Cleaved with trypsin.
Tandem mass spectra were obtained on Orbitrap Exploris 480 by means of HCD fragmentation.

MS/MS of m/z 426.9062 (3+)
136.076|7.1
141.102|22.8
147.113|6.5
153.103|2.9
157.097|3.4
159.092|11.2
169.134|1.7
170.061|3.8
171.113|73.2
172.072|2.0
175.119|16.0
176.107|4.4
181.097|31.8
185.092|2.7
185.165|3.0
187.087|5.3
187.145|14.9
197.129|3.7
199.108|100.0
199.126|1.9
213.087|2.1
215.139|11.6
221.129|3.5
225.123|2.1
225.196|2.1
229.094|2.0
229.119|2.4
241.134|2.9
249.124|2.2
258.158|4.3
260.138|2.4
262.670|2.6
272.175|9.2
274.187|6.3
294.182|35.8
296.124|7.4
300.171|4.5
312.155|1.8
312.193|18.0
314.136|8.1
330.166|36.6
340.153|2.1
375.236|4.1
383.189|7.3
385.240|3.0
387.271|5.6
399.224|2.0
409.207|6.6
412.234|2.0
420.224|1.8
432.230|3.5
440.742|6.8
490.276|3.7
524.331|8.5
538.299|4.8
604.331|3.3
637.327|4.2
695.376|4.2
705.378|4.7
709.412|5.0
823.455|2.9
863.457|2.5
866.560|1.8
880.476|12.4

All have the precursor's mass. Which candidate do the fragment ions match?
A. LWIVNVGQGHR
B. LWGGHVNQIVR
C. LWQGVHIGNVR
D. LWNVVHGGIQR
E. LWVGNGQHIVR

Final answer: E, LWVGNGQHIVR. How many b and y ions match? 3 for A, 5 for B, 4 for C, 5 for D and 12 for E.

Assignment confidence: 99%
Fragment ions: 175.119 -> y1, 880.476 -> y8, 159.092 -> imm. W, 272.175 -> a2, 524.331 -> y4, 440.742 -> y8++, 274.187 -> y2, 387.271 -> y3, 709.412 -> y6, 300.171 -> b2, 490.276 -> y9++, 432.230 -> y8-NH3++, 823.455 -> y7, 262.670 -> y4++, 863.457 -> y8-NH3, 412.234 -> y7++